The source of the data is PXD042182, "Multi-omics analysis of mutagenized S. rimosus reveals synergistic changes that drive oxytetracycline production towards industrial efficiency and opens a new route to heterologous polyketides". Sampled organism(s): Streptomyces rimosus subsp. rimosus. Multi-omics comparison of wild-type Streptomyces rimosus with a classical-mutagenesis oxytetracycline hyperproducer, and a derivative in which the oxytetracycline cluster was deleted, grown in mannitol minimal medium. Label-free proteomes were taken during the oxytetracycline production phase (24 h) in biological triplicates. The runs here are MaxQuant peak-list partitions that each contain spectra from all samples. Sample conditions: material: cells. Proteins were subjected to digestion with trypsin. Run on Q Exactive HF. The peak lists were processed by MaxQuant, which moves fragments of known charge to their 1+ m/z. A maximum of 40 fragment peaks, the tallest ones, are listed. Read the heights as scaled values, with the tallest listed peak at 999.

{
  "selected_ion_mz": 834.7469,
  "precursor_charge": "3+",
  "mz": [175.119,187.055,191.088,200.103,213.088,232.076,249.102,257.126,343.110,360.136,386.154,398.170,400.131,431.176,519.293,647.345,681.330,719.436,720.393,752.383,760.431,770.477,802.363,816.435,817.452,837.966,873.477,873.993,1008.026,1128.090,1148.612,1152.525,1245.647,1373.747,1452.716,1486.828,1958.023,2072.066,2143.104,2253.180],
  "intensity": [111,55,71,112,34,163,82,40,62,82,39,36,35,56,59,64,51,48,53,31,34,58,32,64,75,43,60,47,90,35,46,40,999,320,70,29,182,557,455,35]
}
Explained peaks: y1 at 175.119, y5 at 519.293, y6 at 647.345, y7 at 760.431, y12 at 1245.647, y13 at 1373.747, y14 at 1486.828, y17++ at 873.477, y19 at 1958.023, y20++ at 1008.026, y21 at 2072.066, y22 at 2143.104, b3 at 232.076, b4 at 360.136, b5 at 431.176, b4-NH3 at 343.110, internal-AQ at 200.103, internal-PD at 213.088, internal-GAQ at 257.126
Peptide call: CGAQAGGPDASTIKPGETTIQGSVTR
Chance of being right: 0.99
Precursor mass error: +0.3 ppm
Cleavages seen: 13 of 25
Source protein: alpha-amylase (SRIMR7_16610, A0ABY3Z1E6)
Position in protein: 2-27
Residues whose order the peaks leave open: C1-A3, P8-D9, A10-T12, P15-T19, G22-T25